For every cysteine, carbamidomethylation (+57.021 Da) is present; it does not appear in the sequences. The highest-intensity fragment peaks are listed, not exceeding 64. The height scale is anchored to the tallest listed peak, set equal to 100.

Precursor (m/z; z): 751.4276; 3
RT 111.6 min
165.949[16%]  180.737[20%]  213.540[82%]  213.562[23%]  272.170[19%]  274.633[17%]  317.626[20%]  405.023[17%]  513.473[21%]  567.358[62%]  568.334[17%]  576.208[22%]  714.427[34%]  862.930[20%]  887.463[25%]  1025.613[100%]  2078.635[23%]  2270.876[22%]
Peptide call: LLM[Oxidation]DDLK[Acetyl]VLQPTIFPVVPR, probability 85%
Modified residues: oxidation on M3 and acetylation on K7 | Calculated monoisotopic mass: 2251.2650 Da | Intensity explained: 46% | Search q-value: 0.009 | Protein: Long-chain-fatty-acid--CoA ligase 1 (Acsl1, P41216) | Precursor neutral mass: 2251.261 Da | Stretches of unproven order: L1-K7, V8-Q10, P11-I13, P15-V17, P18-R19
Peak identities:
y2+ +PR	272.170
y5+ +PVV	567.358
y6+ +F	714.427
y9+ +PTI	1025.613
b7+	887.463
y10-H2O++	568.334

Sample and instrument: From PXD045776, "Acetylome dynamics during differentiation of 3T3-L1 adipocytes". The sample is from Mus musculus. Conditions of this sample: strain: 3T3-L1; material: differentiating adipocyte cells; extract: acetyl-lysine peptide immunoaffinity enrichment. Peptides were produced with trypsin as the protease. Instrument: Q Exactive HF.